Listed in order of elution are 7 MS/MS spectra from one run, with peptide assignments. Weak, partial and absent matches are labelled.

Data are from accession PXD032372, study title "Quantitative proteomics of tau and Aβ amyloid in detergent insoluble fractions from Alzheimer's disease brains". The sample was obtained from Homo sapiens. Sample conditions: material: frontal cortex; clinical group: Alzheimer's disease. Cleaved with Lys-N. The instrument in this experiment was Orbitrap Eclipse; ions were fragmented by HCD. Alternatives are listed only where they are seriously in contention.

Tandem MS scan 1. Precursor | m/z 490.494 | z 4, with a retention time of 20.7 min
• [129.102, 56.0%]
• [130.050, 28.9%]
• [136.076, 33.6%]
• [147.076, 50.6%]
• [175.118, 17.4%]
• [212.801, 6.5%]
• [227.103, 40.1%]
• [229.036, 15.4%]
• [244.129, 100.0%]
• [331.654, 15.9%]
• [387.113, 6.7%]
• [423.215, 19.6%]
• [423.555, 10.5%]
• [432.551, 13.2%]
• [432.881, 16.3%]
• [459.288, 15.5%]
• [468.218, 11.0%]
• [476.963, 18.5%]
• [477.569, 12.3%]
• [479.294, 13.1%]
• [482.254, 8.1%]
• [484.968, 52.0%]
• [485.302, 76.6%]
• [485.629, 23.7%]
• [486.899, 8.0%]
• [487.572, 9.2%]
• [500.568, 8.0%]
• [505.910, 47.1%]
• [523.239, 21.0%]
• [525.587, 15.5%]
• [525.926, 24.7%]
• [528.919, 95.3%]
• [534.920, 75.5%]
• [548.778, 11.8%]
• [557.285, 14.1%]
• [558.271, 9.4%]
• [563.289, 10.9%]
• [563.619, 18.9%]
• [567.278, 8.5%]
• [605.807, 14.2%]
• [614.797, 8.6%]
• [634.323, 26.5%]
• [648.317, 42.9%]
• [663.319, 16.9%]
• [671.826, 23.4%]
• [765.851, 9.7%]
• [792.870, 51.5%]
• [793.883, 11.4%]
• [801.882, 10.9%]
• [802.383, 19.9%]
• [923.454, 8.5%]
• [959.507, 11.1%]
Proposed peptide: KDSHH[+57.0215]PARTAHYGSLPQ
How sure: low, 50%
Competing matches: KDSHHPARTAH[+57.0215]YGSLPQ, very low, 10%; KDSH[+57.0215]HPARTAHYGSLPQ, very low, 10%; anything else, very low, 30%
Neutral mass: 1957.947 Da
Ions assigned for the first candidate:
• [129.102, 56.0%] n/a
• [130.050, 28.9%] y1-17
• [136.076, 33.6%] Y immonium
• [147.076, 50.6%] y1
• [175.118, 17.4%] n/a
• [212.801, 6.5%] n/a
• [227.103, 40.1%] b2-17
• [229.036, 15.4%] n/a
• [244.129, 100.0%] b2
• [331.654, 15.9%] b5^2
• [387.113, 6.7%] n/a
• [423.215, 19.6%] n/a
• [423.555, 10.5%] n/a
• [432.551, 13.2%] b11^3
• [432.881, 16.3%] b11^3 iso1
• [459.288, 15.5%] n/a
• [468.218, 11.0%] b4
• [476.963, 18.5%] n/a
• [477.569, 12.3%] n/a
• [479.294, 13.1%] n/a
• [482.254, 8.1%] n/a
• [484.968, 52.0%] n/a
• [485.302, 76.6%] n/a
• [485.629, 23.7%] n/a
• [486.899, 8.0%] b12^3
• [487.572, 9.2%] n/a
• [500.568, 8.0%] n/a
• [505.910, 47.1%] b13^3
• [523.239, 21.0%] n/a
• [525.587, 15.5%] n/a
• [525.926, 24.7%] n/a
• [528.919, 95.3%] n/a
• [534.920, 75.5%] b14^3
• [548.778, 11.8%] n/a
• [557.285, 14.1%] n/a
• [558.271, 9.4%] n/a
• [563.289, 10.9%] n/a
• [563.619, 18.9%] n/a
• [567.278, 8.5%] n/a
• [605.807, 14.2%] n/a
• [614.797, 8.6%] n/a
• [634.323, 26.5%] n/a
• [648.317, 42.9%] b11^2
• [663.319, 16.9%] n/a
• [671.826, 23.4%] n/a
• [765.851, 9.7%] n/a
• [792.870, 51.5%] b14-18^2
• [793.883, 11.4%] n/a
• [801.882, 10.9%] b14^2
• [802.383, 19.9%] b14^2 iso1
• [923.454, 8.5%] n/a
• [959.507, 11.1%] n/a

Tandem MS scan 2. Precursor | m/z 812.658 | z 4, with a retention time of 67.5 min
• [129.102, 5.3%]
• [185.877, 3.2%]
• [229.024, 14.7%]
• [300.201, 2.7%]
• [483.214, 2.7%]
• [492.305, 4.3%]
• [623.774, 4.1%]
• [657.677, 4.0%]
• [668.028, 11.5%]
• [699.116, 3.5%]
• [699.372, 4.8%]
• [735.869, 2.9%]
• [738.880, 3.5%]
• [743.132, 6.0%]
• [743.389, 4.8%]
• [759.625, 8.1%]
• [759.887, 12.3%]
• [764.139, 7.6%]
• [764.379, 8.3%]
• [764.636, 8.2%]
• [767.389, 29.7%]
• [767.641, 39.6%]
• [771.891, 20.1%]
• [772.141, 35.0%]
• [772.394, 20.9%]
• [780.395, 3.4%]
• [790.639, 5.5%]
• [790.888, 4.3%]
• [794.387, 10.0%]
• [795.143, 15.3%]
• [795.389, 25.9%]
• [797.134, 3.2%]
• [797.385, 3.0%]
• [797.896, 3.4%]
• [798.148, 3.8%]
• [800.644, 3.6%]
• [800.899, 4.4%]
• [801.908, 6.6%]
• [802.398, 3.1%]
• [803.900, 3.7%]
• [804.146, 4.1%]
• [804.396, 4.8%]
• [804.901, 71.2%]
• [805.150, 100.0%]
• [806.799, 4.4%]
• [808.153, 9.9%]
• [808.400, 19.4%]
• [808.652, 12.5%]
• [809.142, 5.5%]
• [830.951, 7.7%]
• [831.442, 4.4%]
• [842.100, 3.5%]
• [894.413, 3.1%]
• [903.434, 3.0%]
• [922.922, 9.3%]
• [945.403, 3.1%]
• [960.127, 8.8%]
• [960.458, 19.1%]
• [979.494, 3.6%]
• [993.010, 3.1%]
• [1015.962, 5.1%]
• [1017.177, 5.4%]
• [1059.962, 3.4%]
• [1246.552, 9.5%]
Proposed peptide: KGR[+28.0313]GLSLSRFSWGAEGQRPGFGYGGRASDY
How sure: very low, 15%
Competing matches: KGRGLSLSR[+28.0313]FSWGAEGQRPGFGYGGRASDY, very low, 15%; anything else, moderate, 70%
Neutral mass: 3246.603 Da
Ions assigned for the first candidate:
• [129.102, 5.3%] n/a
• [185.877, 3.2%] n/a
• [229.024, 14.7%] n/a
• [300.201, 2.7%] n/a
• [483.214, 2.7%] n/a
• [492.305, 4.3%] b9^2
• [623.774, 4.1%] y12^2
• [657.677, 4.0%] n/a
• [668.028, 11.5%] b18^3
• [699.116, 3.5%] n/a
• [699.372, 4.8%] n/a
• [735.869, 2.9%] n/a
• [738.880, 3.5%] n/a
• [743.132, 6.0%] n/a
• [743.389, 4.8%] n/a
• [759.625, 8.1%] n/a
• [759.887, 12.3%] n/a
• [764.139, 7.6%] n/a
• [764.379, 8.3%] n/a
• [764.636, 8.2%] n/a
• [767.389, 29.7%] n/a
• [767.641, 39.6%] n/a
• [771.891, 20.1%] n/a
• [772.141, 35.0%] n/a
• [772.394, 20.9%] n/a
• [780.395, 3.4%] n/a
• [790.639, 5.5%] n/a
• [790.888, 4.3%] n/a
• [794.387, 10.0%] n/a
• [795.143, 15.3%] n/a
• [795.389, 25.9%] n/a
• [797.134, 3.2%] n/a
• [797.385, 3.0%] n/a
• [797.896, 3.4%] n/a
• [798.148, 3.8%] n/a
• [800.644, 3.6%] n/a
• [800.899, 4.4%] n/a
• [801.908, 6.6%] n/a
• [802.398, 3.1%] n/a
• [803.900, 3.7%] n/a
• [804.146, 4.1%] n/a
• [804.396, 4.8%] n/a
• [804.901, 71.2%] n/a
• [805.150, 100.0%] n/a
• [806.799, 4.4%] n/a
• [808.153, 9.9%] p-18^4
• [808.400, 19.4%] p-17^4
• [808.652, 12.5%] p-17^4 iso1
• [809.142, 5.5%] n/a
• [830.951, 7.7%] b15^2
• [831.442, 4.4%] n/a
• [842.100, 3.5%] n/a
• [894.413, 3.1%] y17^2
• [903.434, 3.0%] y25^3
• [922.922, 9.3%] y18^2
• [945.403, 3.1%] y9
• [960.127, 8.8%] y27^3
• [960.458, 19.1%] y27^3 iso1
• [979.494, 3.6%] n/a
• [993.010, 3.1%] n/a
• [1015.962, 5.1%] y19^2
• [1017.177, 5.4%] n/a
• [1059.962, 3.4%] n/a
• [1246.552, 9.5%] y12

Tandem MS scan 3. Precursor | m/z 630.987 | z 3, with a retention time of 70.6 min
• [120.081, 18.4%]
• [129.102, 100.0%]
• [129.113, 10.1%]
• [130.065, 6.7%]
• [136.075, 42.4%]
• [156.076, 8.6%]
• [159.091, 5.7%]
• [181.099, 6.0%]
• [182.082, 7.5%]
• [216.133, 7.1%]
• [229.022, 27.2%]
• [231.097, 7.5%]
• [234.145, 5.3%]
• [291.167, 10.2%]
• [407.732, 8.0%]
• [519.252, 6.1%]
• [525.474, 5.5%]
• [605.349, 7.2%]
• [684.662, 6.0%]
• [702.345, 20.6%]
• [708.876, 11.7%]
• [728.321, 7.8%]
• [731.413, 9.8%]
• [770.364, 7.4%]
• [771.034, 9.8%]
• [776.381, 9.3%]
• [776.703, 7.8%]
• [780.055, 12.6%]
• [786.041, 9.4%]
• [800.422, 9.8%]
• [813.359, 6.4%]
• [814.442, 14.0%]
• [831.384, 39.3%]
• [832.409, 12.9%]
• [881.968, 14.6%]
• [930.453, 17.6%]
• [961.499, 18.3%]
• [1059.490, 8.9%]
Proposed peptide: KGADFLVTEVEN[-17.0265]GGSLGSK
How sure: very low, 35%
Competing matches: anything else, moderate, 65%
Neutral mass: 1889.939 Da
Ions assigned:
• [120.081, 18.4%] b3-18^2
• [129.102, 100.0%] y1-18
• [129.113, 10.1%] n/a
• [130.065, 6.7%] n/a
• [136.075, 42.4%] n/a
• [156.076, 8.6%] n/a
• [159.091, 5.7%] n/a
• [181.099, 6.0%] n/a
• [182.082, 7.5%] n/a
• [216.133, 7.1%] y2-18
• [229.022, 27.2%] n/a
• [231.097, 7.5%] n/a
• [234.145, 5.3%] y2
• [291.167, 10.2%] y3
• [407.732, 8.0%] b8-18^2
• [519.252, 6.1%] b5
• [525.474, 5.5%] n/a
• [605.349, 7.2%] n/a
• [684.662, 6.0%] n/a
• [702.345, 20.6%] y8
• [708.876, 11.7%] n/a
• [728.321, 7.8%] n/a
• [731.413, 9.8%] b7
• [770.364, 7.4%] n/a
• [771.034, 9.8%] n/a
• [776.381, 9.3%] n/a
• [776.703, 7.8%] n/a
• [780.055, 12.6%] n/a
• [786.041, 9.4%] n/a
• [800.422, 9.8%] n/a
• [813.359, 6.4%] n/a
• [814.442, 14.0%] b8-18
• [831.384, 39.3%] y9
• [832.409, 12.9%] n/a
• [881.968, 14.6%] n/a
• [930.453, 17.6%] y10
• [961.499, 18.3%] b9
• [1059.490, 8.9%] y11

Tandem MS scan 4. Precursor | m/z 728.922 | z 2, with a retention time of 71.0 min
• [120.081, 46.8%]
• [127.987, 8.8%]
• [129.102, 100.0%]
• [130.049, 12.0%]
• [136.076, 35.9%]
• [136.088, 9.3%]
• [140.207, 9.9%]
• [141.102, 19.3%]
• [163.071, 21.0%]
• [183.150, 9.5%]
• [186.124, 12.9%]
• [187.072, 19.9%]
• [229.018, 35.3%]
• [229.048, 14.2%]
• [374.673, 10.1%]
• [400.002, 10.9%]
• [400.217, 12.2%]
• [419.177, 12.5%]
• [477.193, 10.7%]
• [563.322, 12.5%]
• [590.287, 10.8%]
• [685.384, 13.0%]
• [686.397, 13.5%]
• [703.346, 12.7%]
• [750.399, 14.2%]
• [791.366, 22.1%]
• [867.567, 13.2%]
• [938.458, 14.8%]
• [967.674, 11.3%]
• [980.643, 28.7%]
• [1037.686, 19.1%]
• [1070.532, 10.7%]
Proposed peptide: [+57.0215]-KDVKLLLLGAGESG
How sure: very low, 15%
Competing matches: KD[+57.0215]VKLLLLGAGESG, very low, 15%; K[+57.0215]DVKLLLLGAGESG, very low, 10%; anything else, low, 60%
Neutral mass: 1455.829 Da
Ions assigned for the first candidate:
• [120.081, 46.8%] n/a
• [127.987, 8.8%] n/a
• [129.102, 100.0%] n/a
• [130.049, 12.0%] n/a
• [136.076, 35.9%] n/a
• [136.088, 9.3%] n/a
• [140.207, 9.9%] n/a
• [141.102, 19.3%] n/a
• [163.071, 21.0%] y2
• [183.150, 9.5%] n/a
• [186.124, 12.9%] b1
• [187.072, 19.9%] n/a
• [229.018, 35.3%] n/a
• [229.048, 14.2%] n/a
• [374.673, 10.1%] n/a
• [400.002, 10.9%] n/a
• [400.217, 12.2%] b3
• [419.177, 12.5%] n/a
• [477.193, 10.7%] y6
• [563.322, 12.5%] n/a
• [590.287, 10.8%] y7
• [685.384, 13.0%] n/a
• [686.397, 13.5%] n/a
• [703.346, 12.7%] n/a
• [750.399, 14.2%] n/a
• [791.366, 22.1%] n/a
• [867.567, 13.2%] b7
• [938.458, 14.8%] n/a
• [967.674, 11.3%] n/a
• [980.643, 28.7%] b8
• [1037.686, 19.1%] b9
• [1070.532, 10.7%] n/a

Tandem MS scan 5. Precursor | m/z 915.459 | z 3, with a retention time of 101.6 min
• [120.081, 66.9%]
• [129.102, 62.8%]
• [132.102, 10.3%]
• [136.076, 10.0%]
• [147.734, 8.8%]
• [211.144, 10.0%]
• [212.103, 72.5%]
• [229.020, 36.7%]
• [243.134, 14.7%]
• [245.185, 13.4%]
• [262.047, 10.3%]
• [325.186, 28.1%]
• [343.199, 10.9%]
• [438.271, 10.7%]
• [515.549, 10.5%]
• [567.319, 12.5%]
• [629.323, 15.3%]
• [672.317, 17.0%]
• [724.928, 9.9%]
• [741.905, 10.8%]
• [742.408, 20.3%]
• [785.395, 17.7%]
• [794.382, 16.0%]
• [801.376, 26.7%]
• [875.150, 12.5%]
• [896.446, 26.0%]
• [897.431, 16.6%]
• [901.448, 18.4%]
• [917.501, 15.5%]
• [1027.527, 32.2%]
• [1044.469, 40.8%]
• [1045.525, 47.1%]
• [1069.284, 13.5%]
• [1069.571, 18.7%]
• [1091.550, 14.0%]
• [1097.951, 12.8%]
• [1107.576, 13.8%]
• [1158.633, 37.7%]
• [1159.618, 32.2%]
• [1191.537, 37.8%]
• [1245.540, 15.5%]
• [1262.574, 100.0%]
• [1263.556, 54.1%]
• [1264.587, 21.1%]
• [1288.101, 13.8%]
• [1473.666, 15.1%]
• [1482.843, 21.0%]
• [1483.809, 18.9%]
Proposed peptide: KDATNVGDEGGFAPNILEN[+0.9840]KEGLELL
How sure: moderate, 80%
Competing matches: anything else, very low, 20%
Neutral mass: 2743.355 Da
Ions assigned:
• [120.081, 66.9%] F immonium
• [129.102, 62.8%] n/a
• [132.102, 10.3%] y1
• [136.076, 10.0%] n/a
• [147.734, 8.8%] n/a
• [211.144, 10.0%] n/a
• [212.103, 72.5%] internal-PN
• [229.020, 36.7%] n/a
• [243.134, 14.7%] internal-LE
• [245.185, 13.4%] y2
• [262.047, 10.3%] n/a
• [325.186, 28.1%] internal-PNI
• [343.199, 10.9%] n/a
• [438.271, 10.7%] internal-PNIL
• [515.549, 10.5%] n/a
• [567.319, 12.5%] internal-PNILE
• [629.323, 15.3%] b6
• [672.317, 17.0%] n/a
• [724.928, 9.9%] n/a
• [741.905, 10.8%] y13^2
• [742.408, 20.3%] n/a
• [785.395, 17.7%] n/a
• [794.382, 16.0%] n/a
• [801.376, 26.7%] b8
• [875.150, 12.5%] n/a
• [896.446, 26.0%] n/a
• [897.431, 16.6%] n/a
• [901.448, 18.4%] n/a
• [917.501, 15.5%] n/a
• [1027.527, 32.2%] y9-18
• [1044.469, 40.8%] b11
• [1045.525, 47.1%] y9
• [1069.284, 13.5%] n/a
• [1069.571, 18.7%] n/a
• [1091.550, 14.0%] n/a
• [1097.951, 12.8%] n/a
• [1107.576, 13.8%] n/a
• [1158.633, 37.7%] y10
• [1159.618, 32.2%] n/a
• [1191.537, 37.8%] b12
• [1245.540, 15.5%] b13-17
• [1262.574, 100.0%] b13
• [1263.556, 54.1%] n/a
• [1264.587, 21.1%] n/a
• [1288.101, 13.8%] n/a
• [1473.666, 15.1%] b15
• [1482.843, 21.0%] n/a
• [1483.809, 18.9%] n/a

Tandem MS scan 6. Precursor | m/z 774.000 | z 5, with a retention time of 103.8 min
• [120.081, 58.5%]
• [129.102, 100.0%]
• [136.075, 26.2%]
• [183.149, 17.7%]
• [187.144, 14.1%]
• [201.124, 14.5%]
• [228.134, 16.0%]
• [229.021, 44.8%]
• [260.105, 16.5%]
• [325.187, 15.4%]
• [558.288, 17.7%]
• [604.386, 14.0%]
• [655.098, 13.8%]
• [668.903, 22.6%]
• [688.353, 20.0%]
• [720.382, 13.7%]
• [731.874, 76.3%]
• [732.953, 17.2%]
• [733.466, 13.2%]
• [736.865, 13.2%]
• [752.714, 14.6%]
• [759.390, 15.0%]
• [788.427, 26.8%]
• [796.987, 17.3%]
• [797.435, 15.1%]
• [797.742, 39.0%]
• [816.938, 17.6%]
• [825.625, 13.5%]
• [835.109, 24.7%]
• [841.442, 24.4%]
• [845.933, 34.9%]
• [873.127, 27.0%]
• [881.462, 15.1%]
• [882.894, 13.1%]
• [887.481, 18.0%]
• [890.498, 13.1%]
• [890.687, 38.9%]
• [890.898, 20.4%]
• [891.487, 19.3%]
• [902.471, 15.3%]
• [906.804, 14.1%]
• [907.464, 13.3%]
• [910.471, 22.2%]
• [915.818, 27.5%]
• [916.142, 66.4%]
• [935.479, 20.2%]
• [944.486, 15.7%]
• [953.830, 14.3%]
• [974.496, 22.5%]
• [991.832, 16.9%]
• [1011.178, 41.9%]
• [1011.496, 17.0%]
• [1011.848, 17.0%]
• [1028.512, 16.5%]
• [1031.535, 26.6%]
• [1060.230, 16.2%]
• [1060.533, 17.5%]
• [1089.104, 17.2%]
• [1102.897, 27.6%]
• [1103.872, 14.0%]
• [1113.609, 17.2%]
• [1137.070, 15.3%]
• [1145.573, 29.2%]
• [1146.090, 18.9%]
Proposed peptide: KLFDQRELRFEIGEGENLDLPYGLERAIQRME isolated at M+1
How sure: high, 90%
Competing matches: nothing close
Theoretical neutral mass: 3863.9629 Da | Intensity explained: 25% | Taxon: Homo sapiens | Neutral mass: 3864.964 Da (M+1 peak)
Ions assigned:
• [120.081, 58.5%] F immonium
• [129.102, 100.0%] n/a
• [136.075, 26.2%] Y immonium
• [183.149, 17.7%] n/a
• [187.144, 14.1%] n/a
• [201.124, 14.5%] n/a
• [228.134, 16.0%] n/a
• [229.021, 44.8%] n/a
• [260.105, 16.5%] n/a
• [325.187, 15.4%] n/a
• [558.288, 17.7%] n/a
• [604.386, 14.0%] n/a
• [655.098, 13.8%] n/a
• [668.903, 22.6%] n/a
• [688.353, 20.0%] n/a
• [720.382, 13.7%] n/a
• [731.874, 76.3%] y12^2
• [732.953, 17.2%] n/a
• [733.466, 13.2%] n/a
• [736.865, 13.2%] n/a
• [752.714, 14.6%] n/a
• [759.390, 15.0%] n/a
• [788.427, 26.8%] b6
• [796.987, 17.3%] n/a
• [797.435, 15.1%] n/a
• [797.742, 39.0%] n/a
• [816.938, 17.6%] b13^2
• [825.625, 13.5%] n/a
• [835.109, 24.7%] n/a
• [841.442, 24.4%] n/a
• [845.933, 34.9%] y14^2
• [873.127, 27.0%] n/a
• [881.462, 15.1%] b14^2
• [882.894, 13.1%] n/a
• [887.481, 18.0%] n/a
• [890.498, 13.1%] n/a
• [890.687, 38.9%] n/a
• [890.898, 20.4%] n/a
• [891.487, 19.3%] n/a
• [902.471, 15.3%] y15^2
• [906.804, 14.1%] n/a
• [907.464, 13.3%] b23^3
• [910.471, 22.2%] n/a
• [915.818, 27.5%] n/a
• [916.142, 66.4%] n/a
• [935.479, 20.2%] n/a
• [944.486, 15.7%] n/a
• [953.830, 14.3%] n/a
• [974.496, 22.5%] b16^2
• [991.832, 16.9%] n/a
• [1011.178, 41.9%] n/a
• [1011.496, 17.0%] n/a
• [1011.848, 17.0%] n/a
• [1028.512, 16.5%] n/a
• [1031.535, 26.6%] b17^2
• [1060.230, 16.2%] n/a
• [1060.533, 17.5%] n/a
• [1089.104, 17.2%] n/a
• [1102.897, 27.6%] n/a
• [1103.872, 14.0%] n/a
• [1113.609, 17.2%] n/a
• [1137.070, 15.3%] b19-17^2
• [1145.573, 29.2%] b19^2
• [1146.090, 18.9%] n/a

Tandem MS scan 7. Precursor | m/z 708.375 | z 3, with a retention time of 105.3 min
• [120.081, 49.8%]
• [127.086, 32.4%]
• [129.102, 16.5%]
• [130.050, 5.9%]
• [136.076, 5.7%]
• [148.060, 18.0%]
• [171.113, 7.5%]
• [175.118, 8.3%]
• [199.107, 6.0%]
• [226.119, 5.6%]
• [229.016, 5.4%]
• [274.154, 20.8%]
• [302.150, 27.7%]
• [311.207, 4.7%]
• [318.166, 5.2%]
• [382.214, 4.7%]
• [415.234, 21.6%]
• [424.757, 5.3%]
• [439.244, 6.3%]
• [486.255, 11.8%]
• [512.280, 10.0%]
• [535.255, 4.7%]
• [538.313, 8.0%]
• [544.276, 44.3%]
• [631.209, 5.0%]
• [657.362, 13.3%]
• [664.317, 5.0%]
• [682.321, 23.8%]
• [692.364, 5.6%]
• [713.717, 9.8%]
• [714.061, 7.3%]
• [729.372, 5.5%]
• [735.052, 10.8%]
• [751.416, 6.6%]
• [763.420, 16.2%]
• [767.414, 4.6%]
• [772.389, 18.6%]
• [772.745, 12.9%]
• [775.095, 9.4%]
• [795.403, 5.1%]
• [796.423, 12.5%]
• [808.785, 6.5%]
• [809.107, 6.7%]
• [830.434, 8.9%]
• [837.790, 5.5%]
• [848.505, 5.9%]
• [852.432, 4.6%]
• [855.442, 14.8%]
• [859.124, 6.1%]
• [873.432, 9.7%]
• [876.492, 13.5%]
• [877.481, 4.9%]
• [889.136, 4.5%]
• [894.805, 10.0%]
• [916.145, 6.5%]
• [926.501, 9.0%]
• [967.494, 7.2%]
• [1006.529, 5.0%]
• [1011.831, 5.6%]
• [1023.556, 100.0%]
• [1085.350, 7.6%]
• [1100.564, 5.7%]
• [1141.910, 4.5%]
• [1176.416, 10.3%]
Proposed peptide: [+57.0215]-PFLELDTNLPANRVPAGLE
How sure: moderate, 75%
Competing matches: anything else, very low, 25%
Neutral mass: 2122.103 Da
Ions assigned:
• [120.081, 49.8%] F immonium
• [127.086, 32.4%] a1
• [129.102, 16.5%] n/a
• [130.050, 5.9%] y1-18
• [136.076, 5.7%] n/a
• [148.060, 18.0%] y1
• [171.113, 7.5%] internal-GL
• [175.118, 8.3%] n/a
• [199.107, 6.0%] n/a
• [226.119, 5.6%] internal-PAG
• [229.016, 5.4%] n/a
• [274.154, 20.8%] a2
• [302.150, 27.7%] b2
• [311.207, 4.7%] n/a
• [318.166, 5.2%] y3
• [382.214, 4.7%] n/a
• [415.234, 21.6%] b3
• [424.757, 5.3%] n/a
• [439.244, 6.3%] internal-PANR
• [486.255, 11.8%] y5
• [512.280, 10.0%] y10^2
• [535.255, 4.7%] n/a
• [538.313, 8.0%] internal-PANRV
• [544.276, 44.3%] b4
• [631.209, 5.0%] n/a
• [657.362, 13.3%] b5
• [664.317, 5.0%] n/a
• [682.321, 23.8%] n/a
• [692.364, 5.6%] n/a
• [713.717, 9.8%] n/a
• [714.061, 7.3%] n/a
• [729.372, 5.5%] n/a
• [735.052, 10.8%] n/a
• [751.416, 6.6%] n/a
• [763.420, 16.2%] n/a
• [767.414, 4.6%] n/a
• [772.389, 18.6%] b6
• [772.745, 12.9%] n/a
• [775.095, 9.4%] n/a
• [795.403, 5.1%] n/a
• [796.423, 12.5%] n/a
• [808.785, 6.5%] n/a
• [809.107, 6.7%] n/a
• [830.434, 8.9%] n/a
• [837.790, 5.5%] n/a
• [848.505, 5.9%] n/a
• [852.432, 4.6%] n/a
• [855.442, 14.8%] n/a
• [859.124, 6.1%] n/a
• [873.432, 9.7%] b7
• [876.492, 13.5%] n/a
• [877.481, 4.9%] n/a
• [889.136, 4.5%] n/a
• [894.805, 10.0%] n/a
• [916.145, 6.5%] n/a
• [926.501, 9.0%] y9
• [967.494, 7.2%] n/a
• [1006.529, 5.0%] y10-17
• [1011.831, 5.6%] n/a
• [1023.556, 100.0%] y10
• [1085.350, 7.6%] n/a
• [1100.564, 5.7%] b9
• [1141.910, 4.5%] n/a
• [1176.416, 10.3%] n/a